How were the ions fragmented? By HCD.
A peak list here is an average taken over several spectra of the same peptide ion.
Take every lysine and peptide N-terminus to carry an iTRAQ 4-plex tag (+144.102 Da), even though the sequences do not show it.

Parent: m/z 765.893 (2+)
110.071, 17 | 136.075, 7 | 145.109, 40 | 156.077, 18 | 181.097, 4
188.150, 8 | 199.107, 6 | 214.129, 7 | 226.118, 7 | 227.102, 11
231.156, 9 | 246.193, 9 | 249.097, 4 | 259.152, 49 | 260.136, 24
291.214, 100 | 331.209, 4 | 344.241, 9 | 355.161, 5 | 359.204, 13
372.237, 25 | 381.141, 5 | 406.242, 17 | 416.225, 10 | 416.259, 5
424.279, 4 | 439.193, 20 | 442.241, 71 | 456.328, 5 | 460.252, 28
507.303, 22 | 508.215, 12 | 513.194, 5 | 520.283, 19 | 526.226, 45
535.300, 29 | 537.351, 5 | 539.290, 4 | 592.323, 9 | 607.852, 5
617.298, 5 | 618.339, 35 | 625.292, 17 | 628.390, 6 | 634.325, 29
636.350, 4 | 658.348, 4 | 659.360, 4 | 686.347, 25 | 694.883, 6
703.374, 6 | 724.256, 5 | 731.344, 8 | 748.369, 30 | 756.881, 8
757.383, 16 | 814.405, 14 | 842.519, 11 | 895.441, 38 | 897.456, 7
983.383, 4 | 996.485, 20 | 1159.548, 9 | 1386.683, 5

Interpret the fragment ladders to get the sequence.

The neutral mass is 1529.771 Da for the 2+ precursor at m/z 765.893.

y-ion series, C-terminus onward, starting at 19.018 (water plus a proton):
y1 291.214: +272.196 = K(+144.10)
y2 406.242: +115.028 = D
y3 520.283: +114.041 = N
y4 634.325: +114.042 = N
y5 748.369: +114.044 = N
y6 895.441: +147.072 = F
y7 996.485: +101.044 = T
y8 1159.548: +163.063 = Y
Beyond the last y ion, up to the whole peptide (MH+): 371.23 = tentatively A + R, or L/I + N, or Q + V, after taking off the terminal +144.10, order unknown

From a start of one proton (1.007), the b ions read from the N-terminal end:
b1 259.152: +258.145 = N with the terminal +144.10
b2 372.237: +113.085 = L/I
b3 535.300: +163.063 = Y
b4 636.350: +101.050 = T
b6 897.456: +261.106 = tentatively F + N, order unknown

Calculated mass 1529.772 Da; matched peptide NIYTFNNNDK. Telling L from I takes more than these masses.

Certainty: very high
What each peak is:
immonium Y	136.075
intact tag	145.109
a1	231.156
b1	259.152
y1	291.214
a2	344.241
b2	372.237
y2	406.242
a3	507.303
y3	520.283
internal-YTFN	526.226
b3	535.300
y4-NH3	617.298
b4-H2O	618.339
y4	634.325
b4	636.350
y5-NH3	731.344
y5	748.369
precursor-H2O(2+)	756.881
precursor-NH3(2+)	757.383
y6	895.441
b6	897.456
y7	996.485
y8	1159.548